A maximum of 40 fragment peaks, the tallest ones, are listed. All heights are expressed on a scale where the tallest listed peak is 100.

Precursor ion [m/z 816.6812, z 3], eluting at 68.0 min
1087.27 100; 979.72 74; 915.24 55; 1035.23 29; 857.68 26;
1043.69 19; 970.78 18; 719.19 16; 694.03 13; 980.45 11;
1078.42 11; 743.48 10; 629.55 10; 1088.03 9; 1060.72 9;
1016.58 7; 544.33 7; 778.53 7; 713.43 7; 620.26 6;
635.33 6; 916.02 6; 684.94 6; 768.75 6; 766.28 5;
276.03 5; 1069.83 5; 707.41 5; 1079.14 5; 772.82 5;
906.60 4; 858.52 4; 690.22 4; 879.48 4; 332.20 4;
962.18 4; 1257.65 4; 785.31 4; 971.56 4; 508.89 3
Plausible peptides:
1. DC[+57.0215]SQEDNNVEGLAHLMMGDQGK (99%)
Mods: carbamidomethylation on C2 | Formula: C96H154N30O39S3 | Monoisotopic mass: 2447.0152 Da | Precursor error: +2.7 ppm | Share of listed intensity explained: 78% | Bond coverage: 15 of 21 | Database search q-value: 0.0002 | Measured neutral mass: 2447.022 Da | Order not shown by the fragments: G11-L12, M17-D19, Q20-K22
Explained peaks:
1087.27 100 y20++; 979.72 74 y18++; 915.24 55 y17++; 1035.23 29 n/a; 857.68 26 y16++;
1043.69 19 y19++; 970.78 18 y18-H2O++ or y18-NH3++; 719.19 16 y20-H2O+++; 694.03 13 y13++; 980.45 11 n/a;
1078.42 11 y20-H2O++ or y20-NH3++; 743.48 10 y14++; 629.55 10 y12++; 1088.03 9 n/a; 1060.72 9 n/a;
1016.58 7 y9; 544.33 7 y10++; 778.53 7 y21+++; 713.43 7 n/a; 620.26 6 b5;
635.33 6 y6; 916.02 6 n/a; 684.94 6 y13-H2O++; 768.75 6 n/a; 766.28 5 y7;
276.03 5 b2; 1069.83 5 n/a; 707.41 5 n/a; 1079.14 5 n/a; 772.82 5 n/a;
906.60 4 n/a; 858.52 4 n/a; 690.22 4 n/a; 879.48 4 y8; 332.20 4 y3;
962.18 4 n/a; 1257.65 4 y12; 785.31 4 b14++; 971.56 4 n/a; 508.89 3 y9++

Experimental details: Species listed for the study: Mus musculus and Rattus norvegicus. Protein digestion was performed with trypsin. Ions fragmented via CID. Low-resolution MS/MS; allow 0.5 m/z on fragment masses.